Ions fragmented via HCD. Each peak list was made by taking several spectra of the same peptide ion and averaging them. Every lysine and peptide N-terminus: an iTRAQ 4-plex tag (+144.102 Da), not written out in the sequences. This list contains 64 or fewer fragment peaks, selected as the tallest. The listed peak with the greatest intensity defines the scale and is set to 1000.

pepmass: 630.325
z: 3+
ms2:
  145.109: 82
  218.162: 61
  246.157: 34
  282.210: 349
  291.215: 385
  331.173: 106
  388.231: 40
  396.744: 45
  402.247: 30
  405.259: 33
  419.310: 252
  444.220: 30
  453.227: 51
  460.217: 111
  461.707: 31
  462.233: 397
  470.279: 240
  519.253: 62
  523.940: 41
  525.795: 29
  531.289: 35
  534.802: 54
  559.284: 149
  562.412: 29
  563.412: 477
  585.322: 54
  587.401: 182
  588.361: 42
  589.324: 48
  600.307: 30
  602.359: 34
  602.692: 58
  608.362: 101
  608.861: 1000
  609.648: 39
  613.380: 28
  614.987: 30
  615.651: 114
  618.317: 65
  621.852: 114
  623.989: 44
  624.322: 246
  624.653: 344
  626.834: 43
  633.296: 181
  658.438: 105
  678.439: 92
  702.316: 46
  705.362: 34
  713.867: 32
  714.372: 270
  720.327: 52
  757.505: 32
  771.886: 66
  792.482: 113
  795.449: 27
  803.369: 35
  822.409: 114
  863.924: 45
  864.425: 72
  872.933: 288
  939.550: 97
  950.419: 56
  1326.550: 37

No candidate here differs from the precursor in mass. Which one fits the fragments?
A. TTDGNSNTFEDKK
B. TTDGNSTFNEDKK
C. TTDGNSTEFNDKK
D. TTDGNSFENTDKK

C (TTDGNSTEFNDKK).

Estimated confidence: 99%
Marked peaks:
- cleaved tag, 145.109
- a1, 218.162
- b1, 246.157
- y2²⁺, 282.210
- y1, 291.215
- y4-NH3²⁺, 388.231
- y4²⁺, 396.744
- b3-H2O, 444.220
- b3, 462.233
- y5²⁺, 470.279
- b4, 519.253
- y6-H2O²⁺, 525.795
- y6²⁺, 534.802
- y2, 563.412
- y7²⁺, 585.322
- precursor-H2O³⁺, 624.322
- precursor-NH3³⁺, 624.653
- b5, 633.296
- y3, 678.439
- b6-H2O, 702.316
- y10-H2O²⁺, 705.362
- y10²⁺, 714.372
- b6, 720.327
- y11²⁺, 771.886
- y4, 792.482
- b7-H2O, 803.369
- y12²⁺, 822.409
- y5, 939.550
- b8, 950.419
- b11, 1326.550